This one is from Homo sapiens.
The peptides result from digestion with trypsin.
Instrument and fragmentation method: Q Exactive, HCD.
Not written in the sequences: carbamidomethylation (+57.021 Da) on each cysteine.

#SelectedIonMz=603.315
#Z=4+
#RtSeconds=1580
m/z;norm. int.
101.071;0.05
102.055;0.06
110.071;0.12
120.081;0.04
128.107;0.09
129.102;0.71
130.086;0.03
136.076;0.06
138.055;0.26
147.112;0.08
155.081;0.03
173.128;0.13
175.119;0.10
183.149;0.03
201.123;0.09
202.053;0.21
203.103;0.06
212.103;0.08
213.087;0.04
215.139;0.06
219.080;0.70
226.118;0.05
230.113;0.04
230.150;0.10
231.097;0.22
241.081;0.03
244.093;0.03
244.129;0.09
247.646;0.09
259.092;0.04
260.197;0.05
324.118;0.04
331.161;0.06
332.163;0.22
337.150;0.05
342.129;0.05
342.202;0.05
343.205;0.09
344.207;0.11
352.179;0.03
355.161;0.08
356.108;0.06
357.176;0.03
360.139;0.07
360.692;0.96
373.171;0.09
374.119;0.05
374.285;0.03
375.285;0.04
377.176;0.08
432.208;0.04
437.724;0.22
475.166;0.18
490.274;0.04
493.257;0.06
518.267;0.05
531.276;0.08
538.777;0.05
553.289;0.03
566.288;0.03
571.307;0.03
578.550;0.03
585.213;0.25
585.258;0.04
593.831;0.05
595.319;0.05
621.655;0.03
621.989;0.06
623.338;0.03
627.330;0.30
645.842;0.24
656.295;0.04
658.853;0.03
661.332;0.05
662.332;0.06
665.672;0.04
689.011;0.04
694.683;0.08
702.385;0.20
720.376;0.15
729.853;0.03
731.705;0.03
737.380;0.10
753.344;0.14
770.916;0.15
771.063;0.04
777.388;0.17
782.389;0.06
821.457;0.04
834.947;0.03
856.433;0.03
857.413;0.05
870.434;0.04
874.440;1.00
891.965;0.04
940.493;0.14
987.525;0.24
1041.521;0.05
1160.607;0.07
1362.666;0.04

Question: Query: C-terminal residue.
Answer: That is arginine (R).

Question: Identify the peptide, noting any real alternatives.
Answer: VTKSDPNQHLTIIQDPEYRR
Confidence: 99%
Alternative assignments: none in contention

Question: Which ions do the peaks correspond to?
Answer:
| m/z | ion |
|---|---|
| 360.692 | y5++ |
| 627.330 | y15+++ |
| 645.842 | y10++ |
| 702.385 | y11++ |
| 720.376 | y5+ |
| 770.916 | y12++ |
| 940.493 | y15++ |
| 173.128 | a2+ |
| 110.071 | H immonium |
| 175.119 | y1+ |
| 737.380 | y18+++ |
| 247.646 | y3++ |
| 201.123 | b2+ |
| 694.683 | y17+++ |
| 531.276 | b5+ |
| 136.076 | Y immonium |
| 331.161 | KSD internal |
| 102.055 | E immonium |
| 595.319 | y9++ |
| 1041.521 | y17++ |
| 342.129 | DPE internal |
| 101.071 | Q immonium |
| 538.777 | y8++ |
| 870.434 | b8+ |
| 432.208 | TKSD internal |
| 324.118 | DPE-H2O internal |
| 771.063 | y19+++ |
| 665.672 | y16+++ |
| 891.965 | y14++ |
| 553.289 | y18++++ |
| 357.176 | IQD internal |
| 578.550 | y19++++ |
| 352.179 | y5-NH3++ |
| 658.853 | b12-H2O++ |
| 834.947 | y13++ |